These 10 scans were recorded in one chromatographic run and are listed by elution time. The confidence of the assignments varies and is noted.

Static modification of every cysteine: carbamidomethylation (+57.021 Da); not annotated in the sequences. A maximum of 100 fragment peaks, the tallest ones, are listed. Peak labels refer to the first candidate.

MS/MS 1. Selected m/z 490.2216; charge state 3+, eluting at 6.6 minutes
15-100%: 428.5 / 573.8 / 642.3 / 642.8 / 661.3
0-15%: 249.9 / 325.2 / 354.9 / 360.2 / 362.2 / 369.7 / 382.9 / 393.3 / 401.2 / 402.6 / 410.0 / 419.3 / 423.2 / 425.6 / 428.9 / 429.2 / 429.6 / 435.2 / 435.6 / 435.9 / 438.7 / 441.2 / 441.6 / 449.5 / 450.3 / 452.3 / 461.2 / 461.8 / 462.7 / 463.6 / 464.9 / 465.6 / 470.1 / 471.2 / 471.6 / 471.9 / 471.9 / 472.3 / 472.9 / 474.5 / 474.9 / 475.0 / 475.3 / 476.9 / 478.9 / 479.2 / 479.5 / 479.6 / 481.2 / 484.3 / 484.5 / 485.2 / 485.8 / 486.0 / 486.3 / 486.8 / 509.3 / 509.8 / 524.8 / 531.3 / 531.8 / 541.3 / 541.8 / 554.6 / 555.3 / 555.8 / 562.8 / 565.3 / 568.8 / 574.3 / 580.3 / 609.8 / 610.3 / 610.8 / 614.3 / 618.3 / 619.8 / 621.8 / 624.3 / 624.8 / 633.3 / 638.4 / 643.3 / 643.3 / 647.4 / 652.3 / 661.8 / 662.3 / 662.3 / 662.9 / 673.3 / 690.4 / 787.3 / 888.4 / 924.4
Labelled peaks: no ion series assigned
Peptide: none found
Neutral mass: 1467.643 Da

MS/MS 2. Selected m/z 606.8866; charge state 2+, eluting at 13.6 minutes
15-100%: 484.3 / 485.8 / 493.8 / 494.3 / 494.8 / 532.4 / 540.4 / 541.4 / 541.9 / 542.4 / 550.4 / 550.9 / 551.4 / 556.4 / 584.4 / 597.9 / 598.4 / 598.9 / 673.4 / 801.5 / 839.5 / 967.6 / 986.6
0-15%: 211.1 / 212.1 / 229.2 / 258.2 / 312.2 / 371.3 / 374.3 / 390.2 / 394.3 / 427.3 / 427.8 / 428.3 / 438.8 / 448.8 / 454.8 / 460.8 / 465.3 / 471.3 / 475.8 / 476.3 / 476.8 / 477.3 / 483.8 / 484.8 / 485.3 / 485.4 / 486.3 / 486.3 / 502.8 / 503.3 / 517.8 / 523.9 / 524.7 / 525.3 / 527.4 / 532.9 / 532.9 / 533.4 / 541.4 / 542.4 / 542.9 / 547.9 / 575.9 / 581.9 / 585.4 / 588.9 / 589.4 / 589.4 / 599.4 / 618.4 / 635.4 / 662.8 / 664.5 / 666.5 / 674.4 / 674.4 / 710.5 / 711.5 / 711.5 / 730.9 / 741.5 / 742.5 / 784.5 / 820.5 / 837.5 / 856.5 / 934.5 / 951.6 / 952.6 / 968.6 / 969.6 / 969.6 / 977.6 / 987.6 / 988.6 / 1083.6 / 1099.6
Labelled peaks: 374.3 y3 +KNL, 503.3 y4 +E, 673.4 y6 +GI, 801.5 y7 +K, 465.3 y8 2+ +K, 986.6 y9 +G, 493.8 y9 2+, 1099.6 y10 +L, 550.4 y10 2+, 540.4 b5, 710.5 b7 +GI, 839.5 b8 +E, 967.6 b9 +K, 484.3 b9 2+, 229.2 y2-NH3, 486.3 y4-NH3, 784.5 y7-NH3, 394.3 b4-H2O, 541.4 b10 2+ or y10-H2O 2+, 597.9 p-H2O 2+, 674.4 y6 isotope, 711.5 b7 isotope, 987.6 y9 isotope
Peptide: LLGKKGIEKNL
Certainty: 99%
Competing matches: n/a
Calculated mass: 1211.7602 Da; Matched intensity: 35%; Bonds covered: 8 of 10; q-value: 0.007; From protein: Malate dehydrogenase, mitochondrial (MDH2, P40926); Neutral mass: 1211.759 Da

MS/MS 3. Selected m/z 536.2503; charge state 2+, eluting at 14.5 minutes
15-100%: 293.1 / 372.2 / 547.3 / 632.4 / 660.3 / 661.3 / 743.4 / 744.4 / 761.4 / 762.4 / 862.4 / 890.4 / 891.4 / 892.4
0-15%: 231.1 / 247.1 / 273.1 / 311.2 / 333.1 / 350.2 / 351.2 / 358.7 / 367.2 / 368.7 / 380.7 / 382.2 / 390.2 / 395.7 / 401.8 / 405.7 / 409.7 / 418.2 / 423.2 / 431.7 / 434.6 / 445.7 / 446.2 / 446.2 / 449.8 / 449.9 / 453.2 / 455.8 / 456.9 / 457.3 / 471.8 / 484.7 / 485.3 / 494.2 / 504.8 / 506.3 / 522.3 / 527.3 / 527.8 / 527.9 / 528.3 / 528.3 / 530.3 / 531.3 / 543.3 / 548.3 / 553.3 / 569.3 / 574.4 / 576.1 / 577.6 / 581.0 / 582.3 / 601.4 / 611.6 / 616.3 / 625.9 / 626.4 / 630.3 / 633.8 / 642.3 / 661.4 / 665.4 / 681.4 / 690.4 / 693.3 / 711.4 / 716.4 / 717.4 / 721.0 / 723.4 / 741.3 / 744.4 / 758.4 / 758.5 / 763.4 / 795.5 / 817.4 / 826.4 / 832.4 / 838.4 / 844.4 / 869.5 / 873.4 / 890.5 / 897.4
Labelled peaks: 311.2 y2 +EY, 626.4 y5 +TIT, 897.4 y7 +DR, 446.2 b4, 547.3 b5 +T, 660.3 b6 +I, 761.4 b7 +T, 890.4 b8 +E, 293.1 y2-H2O, 530.3 b5-NH3, 642.3 b6-H2O, 743.4 b7-H2O, 873.4 b8-NH3, 418.2 a4, 632.4 a6, 862.4 a8, 548.3 b5 isotope, 661.3 b6 isotope, 762.4 b7 isotope
Peptide: SSDRTITEY
Certainty: 95%
Competing matches: n/a
Calculated mass: 1070.4880 Da; Matched intensity: 47%; Bonds covered: 6 of 8; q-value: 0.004; From protein: Glycogen phosphorylase, brain form (PYGB, P11216); Neutral mass: 1070.486 Da

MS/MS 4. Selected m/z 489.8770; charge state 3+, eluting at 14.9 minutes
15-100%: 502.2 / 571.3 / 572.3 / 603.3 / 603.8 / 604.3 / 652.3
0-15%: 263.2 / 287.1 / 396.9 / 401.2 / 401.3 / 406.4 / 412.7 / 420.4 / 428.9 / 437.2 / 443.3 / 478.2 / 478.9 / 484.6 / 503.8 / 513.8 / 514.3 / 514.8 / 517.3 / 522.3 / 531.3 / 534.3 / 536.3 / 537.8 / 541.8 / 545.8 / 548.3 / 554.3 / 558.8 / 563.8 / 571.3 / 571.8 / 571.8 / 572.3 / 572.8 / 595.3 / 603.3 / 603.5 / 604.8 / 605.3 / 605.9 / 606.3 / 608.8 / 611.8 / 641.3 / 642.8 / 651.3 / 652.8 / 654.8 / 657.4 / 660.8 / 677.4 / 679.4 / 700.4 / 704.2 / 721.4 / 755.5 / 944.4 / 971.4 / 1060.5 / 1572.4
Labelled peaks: no ion series assigned
Peptide: unassigned
Neutral mass: 1466.609 Da

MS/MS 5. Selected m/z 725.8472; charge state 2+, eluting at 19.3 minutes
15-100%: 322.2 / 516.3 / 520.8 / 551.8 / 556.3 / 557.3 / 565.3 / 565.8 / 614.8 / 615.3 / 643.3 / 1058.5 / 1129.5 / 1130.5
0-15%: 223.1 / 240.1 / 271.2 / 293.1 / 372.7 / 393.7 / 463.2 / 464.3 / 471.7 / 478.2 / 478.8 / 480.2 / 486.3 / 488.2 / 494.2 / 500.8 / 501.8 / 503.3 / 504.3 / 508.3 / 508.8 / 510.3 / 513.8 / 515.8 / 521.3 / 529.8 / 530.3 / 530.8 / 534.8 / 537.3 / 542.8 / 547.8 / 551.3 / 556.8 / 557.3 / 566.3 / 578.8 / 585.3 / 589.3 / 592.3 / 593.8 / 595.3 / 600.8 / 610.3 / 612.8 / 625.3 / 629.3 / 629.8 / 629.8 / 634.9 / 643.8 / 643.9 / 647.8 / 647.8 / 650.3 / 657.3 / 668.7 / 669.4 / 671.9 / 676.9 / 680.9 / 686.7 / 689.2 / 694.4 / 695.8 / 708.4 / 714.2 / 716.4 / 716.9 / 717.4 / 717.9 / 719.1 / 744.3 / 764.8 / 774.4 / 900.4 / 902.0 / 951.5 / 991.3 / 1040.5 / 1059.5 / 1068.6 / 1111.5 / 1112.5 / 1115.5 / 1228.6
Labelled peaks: 223.1 y2 +GF, 322.2 y3 +V, 464.3 y5 +AA, 551.3 y6 +S, 647.8 y12 2+, 657.3 b6, 900.4 b8 +QD, 1058.5 b10 +SA, 529.8 b10 2+, 1129.5 b11 +A, 565.3 b11 2+, 1228.6 b12 +V, 614.8 b12 2+, 643.3 b13 2+ +G, 1040.5 b10-H2O, 1111.5 b11-H2O, 556.3 b11-H2O 2+, 629.3 a6, 716.9 p-H2O 2+, 1059.5 b10 isotope, 1130.5 b11 isotope
Peptide: GVQSERQDSAAVGF
Certainty: 98%
Competing matches: n/a
Calculated mass: 1449.6848 Da; Matched intensity: 40%; Bonds covered: 8 of 13; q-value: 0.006; From protein: Src substrate cortactin (CTTN, Q14247); Neutral mass: 1449.680 Da

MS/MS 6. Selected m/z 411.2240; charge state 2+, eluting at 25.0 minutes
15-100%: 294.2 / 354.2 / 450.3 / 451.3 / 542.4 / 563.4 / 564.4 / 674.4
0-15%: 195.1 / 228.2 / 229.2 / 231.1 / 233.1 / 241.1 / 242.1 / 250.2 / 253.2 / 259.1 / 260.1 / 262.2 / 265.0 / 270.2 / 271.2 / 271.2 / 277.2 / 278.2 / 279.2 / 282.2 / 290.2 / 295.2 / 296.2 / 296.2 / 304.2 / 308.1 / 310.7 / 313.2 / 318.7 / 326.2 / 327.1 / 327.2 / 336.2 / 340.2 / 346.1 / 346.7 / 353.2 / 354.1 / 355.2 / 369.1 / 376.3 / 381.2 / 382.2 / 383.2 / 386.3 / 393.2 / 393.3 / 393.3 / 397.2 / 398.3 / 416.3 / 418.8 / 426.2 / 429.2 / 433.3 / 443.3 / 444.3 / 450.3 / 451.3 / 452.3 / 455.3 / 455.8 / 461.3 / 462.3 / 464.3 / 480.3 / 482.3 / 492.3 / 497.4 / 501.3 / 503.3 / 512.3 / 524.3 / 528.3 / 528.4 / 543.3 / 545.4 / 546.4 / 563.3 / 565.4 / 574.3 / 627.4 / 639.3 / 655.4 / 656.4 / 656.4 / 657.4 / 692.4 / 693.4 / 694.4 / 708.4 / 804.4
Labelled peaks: 294.2 y2 +KF, 393.3 y3 +V, 450.3 y4 +G, 563.4 y5 +L, 282.2 y5 2+, 692.4 y6 +E, 259.1 b2 +EE, 429.2 b4 +LG, 528.4 b5 +V, 277.2 y2-NH3, 376.3 y3-NH3, 433.3 y4-NH3, 546.4 y5-NH3, 674.4 y6-H2O, 241.1 b2-H2O, 354.2 b3-H2O, 231.1 a2, 355.2 b3-H2O isotope, 564.4 y5 isotope, 693.4 y6 isotope
Peptide: EELGVKF
Certainty: 98%
Competing matches: n/a
Calculated mass: 820.4331 Da; Matched intensity: 55%; Bonds covered: 5 of 6; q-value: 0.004; From protein: Lactoylglutathione lyase (GLO1, Q04760); Neutral mass: 820.433 Da

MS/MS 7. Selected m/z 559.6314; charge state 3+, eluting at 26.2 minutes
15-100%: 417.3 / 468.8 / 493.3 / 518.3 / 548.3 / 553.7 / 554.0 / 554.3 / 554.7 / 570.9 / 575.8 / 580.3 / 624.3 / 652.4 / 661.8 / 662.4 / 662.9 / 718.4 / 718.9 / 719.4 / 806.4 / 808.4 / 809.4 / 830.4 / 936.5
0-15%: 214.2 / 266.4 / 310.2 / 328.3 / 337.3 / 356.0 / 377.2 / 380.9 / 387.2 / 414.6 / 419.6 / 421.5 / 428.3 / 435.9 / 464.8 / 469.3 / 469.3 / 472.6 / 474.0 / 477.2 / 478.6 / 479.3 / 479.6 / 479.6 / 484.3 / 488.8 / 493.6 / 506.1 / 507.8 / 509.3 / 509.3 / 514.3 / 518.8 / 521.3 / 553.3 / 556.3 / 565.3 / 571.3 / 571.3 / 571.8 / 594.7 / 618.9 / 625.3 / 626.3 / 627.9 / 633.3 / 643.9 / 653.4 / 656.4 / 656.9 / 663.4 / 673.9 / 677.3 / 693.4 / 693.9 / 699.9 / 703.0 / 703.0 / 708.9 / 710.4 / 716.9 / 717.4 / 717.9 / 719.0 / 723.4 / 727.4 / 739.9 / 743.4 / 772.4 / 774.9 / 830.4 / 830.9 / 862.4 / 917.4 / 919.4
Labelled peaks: 580.3 y4, 808.4 y6 +VE, 936.5 y7 +K, 468.8 y7 2+, 518.3 y8 2+ +V, 575.8 y9 2+ +D, 633.3 y10 2+ +D, 661.8 y11 2+ +G, 718.4 y12 2+ +I, 774.9 y13 2+ +L, 337.3 b3-H2O, 214.2 a2, 624.3 b6-H2O or y10-H2O 2+, 554.0 p-H2O 3+
Peptide: QLIGDDVKVERIEY
Certainty: 99%
Competing matches: n/a
Calculated mass: 1675.8781 Da; Matched intensity: 32%; Bonds covered: 9 of 13; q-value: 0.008; From protein: Vacuolar protein sorting-associated protein 29 (VPS29, Q9UBQ0); Neutral mass: 1675.872 Da

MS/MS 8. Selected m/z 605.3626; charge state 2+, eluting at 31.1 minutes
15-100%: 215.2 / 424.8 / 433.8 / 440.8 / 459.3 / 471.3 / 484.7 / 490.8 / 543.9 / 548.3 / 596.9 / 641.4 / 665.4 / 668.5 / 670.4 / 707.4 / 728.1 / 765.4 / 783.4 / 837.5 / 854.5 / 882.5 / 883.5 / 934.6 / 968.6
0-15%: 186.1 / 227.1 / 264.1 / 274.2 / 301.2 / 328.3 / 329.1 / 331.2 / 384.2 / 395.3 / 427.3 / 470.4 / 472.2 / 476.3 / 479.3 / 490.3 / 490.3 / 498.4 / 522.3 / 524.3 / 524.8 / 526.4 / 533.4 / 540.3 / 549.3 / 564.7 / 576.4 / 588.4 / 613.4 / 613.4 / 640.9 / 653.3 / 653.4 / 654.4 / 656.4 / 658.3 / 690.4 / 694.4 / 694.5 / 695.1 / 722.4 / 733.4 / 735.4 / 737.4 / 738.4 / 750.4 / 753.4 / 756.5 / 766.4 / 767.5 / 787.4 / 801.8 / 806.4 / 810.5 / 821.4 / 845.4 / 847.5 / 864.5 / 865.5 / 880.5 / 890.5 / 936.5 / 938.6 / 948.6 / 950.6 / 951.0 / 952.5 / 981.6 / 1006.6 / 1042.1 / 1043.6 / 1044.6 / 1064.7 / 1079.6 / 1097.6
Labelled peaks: 328.3 y3 +PVL, 427.3 y4 +V, 540.3 y5 +L, 668.5 y6 +K, 968.6 y9 +DNA, 471.3 b4, 670.4 b6 +AK, 783.4 b7 +L, 882.5 b8 +V, 722.4 y7-NH3, 950.6 y9-H2O, 1079.6 y10-NH3, 524.3 b5-H2O, 653.4 b6-NH3, 765.4 b7-H2O, 864.5 b8-H2O, 472.2 b4 isotope
Peptide: LQDNAKLVPVL
Certainty: 99%
Competing matches: n/a
Calculated mass: 1208.7129 Da; Matched intensity: 24%; Bonds covered: 6 of 10; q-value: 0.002; From protein: Transaldolase (TALDO1, P37837); Neutral mass: 1208.711 Da

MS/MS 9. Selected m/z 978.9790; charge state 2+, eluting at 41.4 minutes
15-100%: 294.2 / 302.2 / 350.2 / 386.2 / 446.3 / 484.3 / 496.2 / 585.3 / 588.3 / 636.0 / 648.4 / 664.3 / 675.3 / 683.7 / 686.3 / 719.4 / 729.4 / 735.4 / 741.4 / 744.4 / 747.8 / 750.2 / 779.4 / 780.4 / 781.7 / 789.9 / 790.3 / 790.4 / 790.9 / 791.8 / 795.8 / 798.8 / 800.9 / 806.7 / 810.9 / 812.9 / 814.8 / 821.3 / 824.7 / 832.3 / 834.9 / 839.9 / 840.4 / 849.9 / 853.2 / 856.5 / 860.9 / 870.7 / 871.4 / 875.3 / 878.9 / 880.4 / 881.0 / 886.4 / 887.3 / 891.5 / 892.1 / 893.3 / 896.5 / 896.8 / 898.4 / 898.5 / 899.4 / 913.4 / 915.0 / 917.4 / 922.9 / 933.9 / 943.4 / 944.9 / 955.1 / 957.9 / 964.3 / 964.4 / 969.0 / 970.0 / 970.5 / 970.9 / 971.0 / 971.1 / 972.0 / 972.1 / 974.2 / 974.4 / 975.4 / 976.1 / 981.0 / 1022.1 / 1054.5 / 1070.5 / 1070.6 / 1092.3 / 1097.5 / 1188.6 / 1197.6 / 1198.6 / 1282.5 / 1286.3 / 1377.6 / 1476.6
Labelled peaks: no ion series assigned
Peptide: unknown
Neutral mass: 1955.943 Da

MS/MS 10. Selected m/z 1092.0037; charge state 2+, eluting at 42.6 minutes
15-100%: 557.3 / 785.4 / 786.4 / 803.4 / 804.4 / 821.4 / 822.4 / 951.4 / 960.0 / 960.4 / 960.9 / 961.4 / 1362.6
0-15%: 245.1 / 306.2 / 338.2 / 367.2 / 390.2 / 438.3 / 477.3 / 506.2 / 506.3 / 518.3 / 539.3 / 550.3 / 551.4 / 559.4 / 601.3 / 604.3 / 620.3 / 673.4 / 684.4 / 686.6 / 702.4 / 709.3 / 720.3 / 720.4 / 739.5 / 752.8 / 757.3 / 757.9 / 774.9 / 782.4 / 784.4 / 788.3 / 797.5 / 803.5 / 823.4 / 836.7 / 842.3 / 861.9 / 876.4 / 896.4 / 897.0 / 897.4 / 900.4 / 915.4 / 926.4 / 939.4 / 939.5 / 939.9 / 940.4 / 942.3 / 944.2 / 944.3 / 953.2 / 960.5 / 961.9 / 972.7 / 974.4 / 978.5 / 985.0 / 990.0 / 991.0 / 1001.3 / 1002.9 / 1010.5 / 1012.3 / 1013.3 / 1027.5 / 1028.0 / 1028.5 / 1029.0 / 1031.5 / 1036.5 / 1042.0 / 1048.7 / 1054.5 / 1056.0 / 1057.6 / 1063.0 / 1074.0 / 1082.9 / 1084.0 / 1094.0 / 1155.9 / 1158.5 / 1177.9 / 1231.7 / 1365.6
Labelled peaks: no ion series assigned
Peptide: no peptide assigned
Neutral mass: 2181.993 Da

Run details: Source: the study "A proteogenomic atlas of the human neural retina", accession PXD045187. The sample was obtained from Homo sapiens. Experimental condition: material: neural retina; clinical group: healthy (no visual impairment). Digested with chymotrypsin. These spectra were measured on timsTOF Pro 2. Fragments were measured at unit resolution, so match them within 0.5 m/z.